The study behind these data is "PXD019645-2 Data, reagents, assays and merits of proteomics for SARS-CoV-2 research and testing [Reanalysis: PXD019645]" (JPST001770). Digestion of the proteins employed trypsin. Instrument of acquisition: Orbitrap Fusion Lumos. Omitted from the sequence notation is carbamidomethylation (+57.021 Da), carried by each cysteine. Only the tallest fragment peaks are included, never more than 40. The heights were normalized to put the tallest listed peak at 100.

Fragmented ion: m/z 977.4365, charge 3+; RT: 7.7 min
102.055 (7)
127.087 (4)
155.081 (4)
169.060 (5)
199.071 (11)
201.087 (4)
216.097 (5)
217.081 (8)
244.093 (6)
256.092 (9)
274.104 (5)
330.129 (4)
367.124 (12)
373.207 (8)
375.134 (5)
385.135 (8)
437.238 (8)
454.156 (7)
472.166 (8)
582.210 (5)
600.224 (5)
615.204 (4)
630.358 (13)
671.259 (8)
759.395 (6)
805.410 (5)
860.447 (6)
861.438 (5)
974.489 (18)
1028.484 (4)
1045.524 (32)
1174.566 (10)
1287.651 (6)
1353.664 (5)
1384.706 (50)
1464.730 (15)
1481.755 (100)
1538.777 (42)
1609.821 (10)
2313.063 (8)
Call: EGSESQAEEMNEAGPPLEANTETRPEK [0.99]
Elemental formula: C118H188N34O51S; Monoisotopic mass: 2929.2883 Da; Precursor error: -0.2 ppm; Matched intensity: 91%; Bonds covered: 14 of 26; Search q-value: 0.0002; Observed mass: 2929.288 Da; Residues the ladder does not order: E1-S3, E4-Q6, A7-E12, T23-R24, P25-K27
Ions assigned:
373.207  y3 +PEK
630.358  y5 +TR
759.395  y6 +E
860.447  y7 +T
974.489  y8 +N
1045.524  y9 +A
1174.566  y10 +E
1287.651  y11 +L
1384.706  y12 +P
1481.755  y13 +P
1538.777  y14 +G
1609.821  y15 +A
805.410  y15++
2313.063  y21
274.104  b3 +EGS
1464.730  y13-NH3
169.060  b2-H2O
256.092  b3-H2O
385.135  b4-H2O
472.166  b5-H2O
600.224  b6-H2O
671.259  b7-H2O
102.055  a1
127.087  GP-CO internal
155.081  GP internal
199.071  SE-H2O internal
201.087  AE internal
216.097  SQ internal
217.081  SE internal
244.093  NE internal
330.129  AEE internal
375.134  EMN internal
437.238  PPLE internal